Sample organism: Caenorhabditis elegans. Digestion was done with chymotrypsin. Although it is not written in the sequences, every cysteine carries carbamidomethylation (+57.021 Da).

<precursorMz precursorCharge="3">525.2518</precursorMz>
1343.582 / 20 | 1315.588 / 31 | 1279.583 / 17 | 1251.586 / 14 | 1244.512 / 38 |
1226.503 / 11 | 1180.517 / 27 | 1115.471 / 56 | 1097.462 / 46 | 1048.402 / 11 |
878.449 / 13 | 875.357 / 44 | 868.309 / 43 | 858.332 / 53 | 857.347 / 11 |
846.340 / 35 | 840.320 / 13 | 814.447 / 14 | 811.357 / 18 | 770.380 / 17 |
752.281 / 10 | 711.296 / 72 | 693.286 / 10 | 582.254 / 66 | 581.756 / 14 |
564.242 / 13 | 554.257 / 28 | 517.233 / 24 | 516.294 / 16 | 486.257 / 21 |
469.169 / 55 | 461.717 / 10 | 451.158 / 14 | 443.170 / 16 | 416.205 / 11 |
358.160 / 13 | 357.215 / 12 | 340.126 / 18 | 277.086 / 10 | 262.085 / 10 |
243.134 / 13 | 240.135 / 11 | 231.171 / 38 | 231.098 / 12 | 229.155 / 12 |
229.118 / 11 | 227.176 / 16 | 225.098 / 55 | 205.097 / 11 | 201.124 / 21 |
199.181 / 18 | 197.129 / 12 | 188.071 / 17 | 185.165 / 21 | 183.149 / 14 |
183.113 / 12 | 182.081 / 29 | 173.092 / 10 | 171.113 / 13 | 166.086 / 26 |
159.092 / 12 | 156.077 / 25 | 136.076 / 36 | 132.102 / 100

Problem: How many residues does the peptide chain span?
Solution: 13 residues.

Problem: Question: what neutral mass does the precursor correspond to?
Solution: That works out to 1572.734 Da: (m/z − 1.00728) × 3.

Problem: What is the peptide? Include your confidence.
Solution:
1. HSDEIEM(ox)KEEVVL, probability 99%

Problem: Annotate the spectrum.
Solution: y1+ at 132.102, b6+ at 711.296, b5+ at 582.254, b9+ at 1115.471, b4+ at 469.169, b2+ at 225.098, b7+ at 858.332, b9-H2O+ at 1097.462, b10+ at 1244.512, y2+ at 231.171, a11+ at 1315.588, a5+ at 554.257, b10-CH4SO+ at 1180.517, int EV-CO at 201.124, int KEEV at 486.257, b11+ at 1343.582, b3+ at 340.126, b11-CH4SO+ at 1279.583, b4-H2O+ at 451.158, int DEI at 358.160, b7-H2O+ at 840.320, b5-H2O+ at 564.242, int EI at 243.134, int EV at 229.118, b10-H2O+ at 1226.503, b6-H2O+ at 693.286, int EM(ox) at 277.086

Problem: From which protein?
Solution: DNA-directed RNA polymerases I and III subunit RPAC1 (rpac-40, Q9UAY9), residues 15 to 27.

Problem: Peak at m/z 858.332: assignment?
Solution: At m/z 858.332: b7+, corresponding to the first 7 residues (HSDEIEM), charge 1+.

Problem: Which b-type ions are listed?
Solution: b2, b3, b4, b5, b6, b7, b9, b10 and b11.

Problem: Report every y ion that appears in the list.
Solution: y1 and y2.